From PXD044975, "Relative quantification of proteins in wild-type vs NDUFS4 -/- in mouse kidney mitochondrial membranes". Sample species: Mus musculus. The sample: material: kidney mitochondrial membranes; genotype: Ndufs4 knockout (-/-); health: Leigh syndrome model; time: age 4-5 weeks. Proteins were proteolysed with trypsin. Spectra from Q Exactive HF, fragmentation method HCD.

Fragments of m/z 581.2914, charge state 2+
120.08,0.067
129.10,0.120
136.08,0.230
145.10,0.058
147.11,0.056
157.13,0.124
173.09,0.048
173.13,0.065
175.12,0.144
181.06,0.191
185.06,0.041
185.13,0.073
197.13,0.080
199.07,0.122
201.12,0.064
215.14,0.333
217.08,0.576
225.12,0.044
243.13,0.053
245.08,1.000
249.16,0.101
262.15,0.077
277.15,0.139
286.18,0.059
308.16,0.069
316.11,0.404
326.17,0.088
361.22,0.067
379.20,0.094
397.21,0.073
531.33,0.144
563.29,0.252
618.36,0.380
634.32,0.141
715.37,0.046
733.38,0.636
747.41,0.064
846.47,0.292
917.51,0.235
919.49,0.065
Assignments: 175.12 -> y1 +R; 262.15 -> y2 +S; 361.22 -> y3 +V; 531.33 -> y5 +GL; 618.36 -> y6 +S; 733.38 -> y7 +D; 846.47 -> y8 +L; 917.51 -> y9 +A; 245.08 -> b2 +DE; 316.11 -> b3 +A; 715.37 -> y7-H2O; 217.08 -> a2; 157.13 -> int. AL-CO; 185.13 -> int. AL
Putative IDs: {"DEALDSGLVSR": 0.99}
Chemical formula: C47H80N14O20 | Matched intensity: 61% | Source protein: Delta(3,5)-Delta(2,4)-dienoyl-CoA isomerase, mitochondrial (Ech1, O35459) | Residues: 234-244 | Observed mass: 1160.568 Da | Cleavage: one end was not made by the enzyme | Residues whose order the peaks leave open: D1-E2, G7-L8